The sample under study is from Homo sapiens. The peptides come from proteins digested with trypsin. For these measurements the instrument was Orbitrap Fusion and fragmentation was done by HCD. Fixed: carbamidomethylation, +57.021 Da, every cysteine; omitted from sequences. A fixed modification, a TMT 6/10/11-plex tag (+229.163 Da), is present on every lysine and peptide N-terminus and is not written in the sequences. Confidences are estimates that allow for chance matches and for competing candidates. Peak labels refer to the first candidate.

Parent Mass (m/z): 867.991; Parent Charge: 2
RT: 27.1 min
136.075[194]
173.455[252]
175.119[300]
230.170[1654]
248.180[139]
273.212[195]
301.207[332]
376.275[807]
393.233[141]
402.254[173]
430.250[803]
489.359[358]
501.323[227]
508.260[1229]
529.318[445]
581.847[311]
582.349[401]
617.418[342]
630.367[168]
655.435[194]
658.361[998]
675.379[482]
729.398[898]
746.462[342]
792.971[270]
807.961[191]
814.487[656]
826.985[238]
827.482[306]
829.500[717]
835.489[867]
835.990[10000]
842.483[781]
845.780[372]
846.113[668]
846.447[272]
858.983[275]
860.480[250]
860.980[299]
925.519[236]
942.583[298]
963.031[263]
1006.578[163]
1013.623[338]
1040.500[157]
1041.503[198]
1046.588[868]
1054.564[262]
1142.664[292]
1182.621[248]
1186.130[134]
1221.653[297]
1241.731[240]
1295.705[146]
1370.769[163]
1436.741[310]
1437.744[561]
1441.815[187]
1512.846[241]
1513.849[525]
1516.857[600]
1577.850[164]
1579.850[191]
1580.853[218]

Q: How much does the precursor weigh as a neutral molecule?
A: With 1.00728 as the proton mass, (m/z − 1.00728) × 2 = 1733.967 Da.

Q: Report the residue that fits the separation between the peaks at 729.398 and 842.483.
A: For a gap of 113.085, the match is leucine or isoleucine (L/I), with residue mass 113.084.

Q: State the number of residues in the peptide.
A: Peptide length = 11 residues.

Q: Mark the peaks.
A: 376.275 (y1), 489.359 (y2), 617.418 (y3), 746.462 (y4), 1006.578 (y6), 301.207 (b1), 430.250 (b2), 529.318 (b3), 658.361 (b4), 729.398 (b5), 842.483 (b6), 829.500 (y5-CH4SO), 942.583 (y6-CH4SO), 1013.623 (y7-CH4SO), 1142.664 (y8-CH4SO), 1241.731 (y9-CH4SO), 1370.769 (y10-CH4SO), 925.519 (b7-CH4SO), 1054.564 (b8-CH4SO), 1182.621 (b9-CH4SO), 1295.705 (b10-CH4SO), 273.212 (a1), 402.254 (a2), 501.323 (a3), 630.367 (a4), 814.487 (a6), 835.990 (precursor-CH4SO²⁺), 858.983 (precursor-H2O²⁺), 230.170 (intact tag)

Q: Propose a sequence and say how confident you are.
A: AEVEAIM[Oxidation]EQLK
Chance of being right: 99%

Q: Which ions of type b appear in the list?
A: b1, b2, b3, b4, b5 and b6.

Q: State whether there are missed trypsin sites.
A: There are none.

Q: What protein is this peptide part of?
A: Outer dense fiber protein 2 (ODF2, Q5BJF6), residues 379 to 389.

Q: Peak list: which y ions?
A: y1, y2, y3, y4 and y6.